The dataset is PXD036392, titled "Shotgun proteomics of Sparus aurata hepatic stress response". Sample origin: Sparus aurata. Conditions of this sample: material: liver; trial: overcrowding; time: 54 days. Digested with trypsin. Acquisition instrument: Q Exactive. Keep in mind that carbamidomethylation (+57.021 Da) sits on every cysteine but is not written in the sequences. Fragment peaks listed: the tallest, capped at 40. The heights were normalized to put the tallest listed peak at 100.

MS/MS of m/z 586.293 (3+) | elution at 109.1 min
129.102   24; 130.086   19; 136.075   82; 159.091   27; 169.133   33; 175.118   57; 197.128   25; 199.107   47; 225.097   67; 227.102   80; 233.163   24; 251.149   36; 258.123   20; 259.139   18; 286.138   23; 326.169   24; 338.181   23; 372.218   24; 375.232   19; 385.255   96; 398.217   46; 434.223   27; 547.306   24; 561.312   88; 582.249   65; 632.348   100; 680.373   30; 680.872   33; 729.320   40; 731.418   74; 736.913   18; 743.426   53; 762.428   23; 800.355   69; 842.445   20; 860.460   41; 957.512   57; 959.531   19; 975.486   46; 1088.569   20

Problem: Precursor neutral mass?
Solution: 1755.857 Da; that is (m/z − 1.00728) times 3.

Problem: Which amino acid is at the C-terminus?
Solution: That is arginine (R).

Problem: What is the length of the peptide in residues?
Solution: 15 amino acid residues.

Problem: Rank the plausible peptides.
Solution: {"SHIEDFAPEVAWVTR": "confident"}

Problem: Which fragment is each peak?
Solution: y1 = 175.118; y3 = 375.232; y4 = 561.312; y5 = 632.348; y6 = 731.418; y7 = 860.460; y8 = 957.512; b2 = 225.097; b3 = 338.181; b5 = 582.249; b6 = 729.320; b7 = 800.355; y2-NH3 = 259.139; y7-H2O = 842.445; int. PE-CO = 199.107; int. PE = 227.102; int. HI = 251.149; int. AW = 258.123; int. PEV = 326.169; imm W = 159.091

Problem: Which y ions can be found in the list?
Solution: y1, y3, y4, y5, y6, y7 and y8.